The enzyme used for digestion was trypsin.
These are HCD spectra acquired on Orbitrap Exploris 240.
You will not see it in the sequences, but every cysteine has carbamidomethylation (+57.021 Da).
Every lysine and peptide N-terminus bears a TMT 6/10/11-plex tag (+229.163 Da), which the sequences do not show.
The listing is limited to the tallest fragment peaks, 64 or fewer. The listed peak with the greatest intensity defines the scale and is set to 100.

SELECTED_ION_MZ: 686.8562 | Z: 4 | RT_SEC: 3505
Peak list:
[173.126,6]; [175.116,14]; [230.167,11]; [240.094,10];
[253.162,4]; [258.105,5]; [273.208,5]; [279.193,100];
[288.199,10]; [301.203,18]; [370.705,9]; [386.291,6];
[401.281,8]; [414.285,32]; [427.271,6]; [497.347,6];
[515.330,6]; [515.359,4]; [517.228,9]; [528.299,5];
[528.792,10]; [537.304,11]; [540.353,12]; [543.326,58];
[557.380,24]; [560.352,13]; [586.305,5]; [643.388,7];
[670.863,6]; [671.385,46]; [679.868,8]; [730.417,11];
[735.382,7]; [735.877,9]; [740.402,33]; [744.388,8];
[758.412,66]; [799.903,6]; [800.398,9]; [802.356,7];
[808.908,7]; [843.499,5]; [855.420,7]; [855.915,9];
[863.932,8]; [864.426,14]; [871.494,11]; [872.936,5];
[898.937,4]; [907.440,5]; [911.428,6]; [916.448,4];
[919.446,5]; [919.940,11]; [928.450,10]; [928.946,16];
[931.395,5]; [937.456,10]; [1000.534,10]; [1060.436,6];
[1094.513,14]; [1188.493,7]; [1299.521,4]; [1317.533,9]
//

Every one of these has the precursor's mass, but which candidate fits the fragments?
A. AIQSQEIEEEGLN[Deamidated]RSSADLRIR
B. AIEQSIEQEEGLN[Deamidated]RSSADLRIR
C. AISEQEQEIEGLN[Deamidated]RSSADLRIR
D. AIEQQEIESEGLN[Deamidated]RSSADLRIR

The answer is AIEQSIEQEEGLN[Deamidated]RSSADLRIR, option B. Matching b and y ions: 11 for A, 18 for B, 11 for C and 12 for D.

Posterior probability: 0.95
Peak identities: [(175.116, "y1"), (288.199, "y2"), (557.380, "y4"), (279.193, "y4++"), (537.304, "y9++"), (679.868, "y12++"), (744.388, "y13++"), (808.908, "y14++"), (872.936, "y15++"), (937.456, "y16++"), (301.203, "b1"), (414.285, "b2"), (543.326, "b3"), (671.385, "b4"), (758.412, "b5"), (871.494, "b6"), (1000.534, "b7"), (1094.513, "b18++"), (427.271, "y3-NH3"), (540.353, "y4-NH3"), (528.299, "y9-H2O++"), (528.792, "y9-NH3++"), (586.305, "y10-NH3++"), (670.863, "y12-H2O++"), (735.382, "y13-H2O++"), (735.877, "y13-NH3++"), (799.903, "y14-H2O++"), (800.398, "y14-NH3++"), (863.932, "y15-H2O++"), (864.426, "y15-NH3++"), (928.450, "y16-H2O++"), (928.946, "y16-NH3++"), (740.402, "b5-H2O"), (273.208, "a1"), (386.291, "a2"), (515.330, "a3"), (643.388, "a4"), (730.417, "a5"), (843.499, "a6"), (240.094, "int(EQ-H2O)"), (258.105, "int(EQ)"), (230.167, "intact tag")]